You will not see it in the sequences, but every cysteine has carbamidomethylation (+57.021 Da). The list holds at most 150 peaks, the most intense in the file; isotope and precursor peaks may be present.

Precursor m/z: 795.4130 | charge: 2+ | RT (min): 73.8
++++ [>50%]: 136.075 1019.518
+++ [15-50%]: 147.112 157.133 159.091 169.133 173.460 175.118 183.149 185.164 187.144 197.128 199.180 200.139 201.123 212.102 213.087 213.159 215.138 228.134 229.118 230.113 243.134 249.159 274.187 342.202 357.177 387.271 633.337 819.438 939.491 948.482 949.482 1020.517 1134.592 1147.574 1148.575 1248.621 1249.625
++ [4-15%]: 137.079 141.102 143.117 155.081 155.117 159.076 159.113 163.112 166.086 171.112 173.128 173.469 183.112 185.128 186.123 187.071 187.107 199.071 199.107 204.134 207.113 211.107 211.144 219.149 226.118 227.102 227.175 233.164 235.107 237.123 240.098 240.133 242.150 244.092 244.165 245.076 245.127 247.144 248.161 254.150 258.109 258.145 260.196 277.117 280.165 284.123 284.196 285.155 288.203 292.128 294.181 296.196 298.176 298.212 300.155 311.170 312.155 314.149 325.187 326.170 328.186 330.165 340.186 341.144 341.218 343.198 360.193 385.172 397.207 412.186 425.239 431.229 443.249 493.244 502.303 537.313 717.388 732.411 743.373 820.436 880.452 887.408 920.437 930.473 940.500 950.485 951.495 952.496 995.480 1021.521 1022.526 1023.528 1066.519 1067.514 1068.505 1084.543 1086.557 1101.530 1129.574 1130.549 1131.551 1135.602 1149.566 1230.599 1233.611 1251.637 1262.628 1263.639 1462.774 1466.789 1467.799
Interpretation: IDLTQAESVMDIVR (very high)
Calculated monoisotopic mass: 1588.8131 Da; Matched intensity: 31%; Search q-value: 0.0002
Marked peaks: y1 175.12; a2 201.12; b2-H2O 211.11; b2 229.12; y2 274.19; int. DLT-H2O 312.16; int. LTQ-H2O 325.19; int. DIV 328.19; int. DLT 330.17; b3 342.20; int. LTQ 343.20; y3 387.27; b4-H2O 425.24; b4 443.25; y5 633.34; y6 732.41; y7 819.44; y7+i 820.44; y8-H2O 930.47; y8 948.48; y8+i 949.48; y8+2i 950.49; y8+3i 951.50; y9 1019.52; y9+i 1020.52; y9+2i 1021.52; y9+3i 1022.53; y10-H2O 1129.57; y10-NH3 1130.55; y10-NH3+i 1131.55; y10 1147.57; y10+i 1148.58; y11 1248.62; y11+i 1249.63

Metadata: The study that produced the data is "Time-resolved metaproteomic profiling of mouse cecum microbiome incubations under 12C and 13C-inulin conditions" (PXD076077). The digesting enzyme was trypsin. These are HCD spectra acquired on Orbitrap Fusion.